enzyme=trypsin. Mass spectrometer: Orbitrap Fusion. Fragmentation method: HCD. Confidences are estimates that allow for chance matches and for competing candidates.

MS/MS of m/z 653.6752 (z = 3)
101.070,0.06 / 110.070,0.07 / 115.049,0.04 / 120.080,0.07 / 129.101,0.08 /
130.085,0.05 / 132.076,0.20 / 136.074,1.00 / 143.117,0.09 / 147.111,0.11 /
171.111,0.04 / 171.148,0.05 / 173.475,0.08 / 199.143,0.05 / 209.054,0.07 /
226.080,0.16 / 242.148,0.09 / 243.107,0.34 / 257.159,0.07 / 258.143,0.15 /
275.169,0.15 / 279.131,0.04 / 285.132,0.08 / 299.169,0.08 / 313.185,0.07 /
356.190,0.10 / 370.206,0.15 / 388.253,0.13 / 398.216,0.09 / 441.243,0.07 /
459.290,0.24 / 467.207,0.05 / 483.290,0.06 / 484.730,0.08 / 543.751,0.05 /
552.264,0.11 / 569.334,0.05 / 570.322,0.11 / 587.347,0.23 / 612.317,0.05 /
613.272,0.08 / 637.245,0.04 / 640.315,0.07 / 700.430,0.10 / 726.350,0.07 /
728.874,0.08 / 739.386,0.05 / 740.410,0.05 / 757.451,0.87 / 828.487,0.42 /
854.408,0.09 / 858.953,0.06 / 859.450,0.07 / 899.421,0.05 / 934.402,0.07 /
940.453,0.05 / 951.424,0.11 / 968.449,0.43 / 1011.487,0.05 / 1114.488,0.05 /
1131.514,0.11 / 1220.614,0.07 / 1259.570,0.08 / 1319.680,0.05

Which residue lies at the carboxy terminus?
Lysine, K.

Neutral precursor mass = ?
Using (m/z − 1.00728) × 3, the mass is 1958.004 Da.

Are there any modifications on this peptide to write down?
None to report.

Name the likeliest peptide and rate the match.
NQIFHVDNYAGLQALQK
Probability: 99%

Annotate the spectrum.
101.07	Imm-Q
110.07	Imm-H
120.08	Imm-F
129.10	y1-H2O
130.09	y1-NH3
136.07	Imm-Y
143.12	internal-GL-CO
147.11	y1
171.11	internal-GL
226.08	b2-NH3
242.15	internal-QI
243.11	b2
257.16	y2-H2O
258.14	y2-NH3
275.17	y2
285.13	internal-FH
299.17	internal-GLQ
313.19	internal-LQA
356.19	b3
370.21	internal-AGLQ
388.25	y3
398.22	internal-IFH
441.24	internal-QALQ
459.29	y4
484.73	b8++
570.32	y5-NH3
587.35	y5
612.32	a5
640.32	b5
700.43	y6
728.87	y13++
739.39	b6
757.45	y7
828.49	y8
854.41	b7
858.95	y15++
859.45	y15++ iso1
940.45	a8
951.42	b8-NH3
968.45	b8
1114.49	b9-NH3
1131.51	b9
1220.61	y11
1259.57	b11
1319.68	y12

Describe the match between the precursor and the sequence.
Referenced to the computed m/z of 653.6743, the error is +1.4 ppm.

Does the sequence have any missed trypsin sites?
None.

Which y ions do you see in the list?
y1, y2, y3, y4, y5, y6, y7, y8, y11, y12, y13 and y15.

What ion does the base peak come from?
m/z 136.074 represents Imm-Y, namely the immonium ion of tyrosine.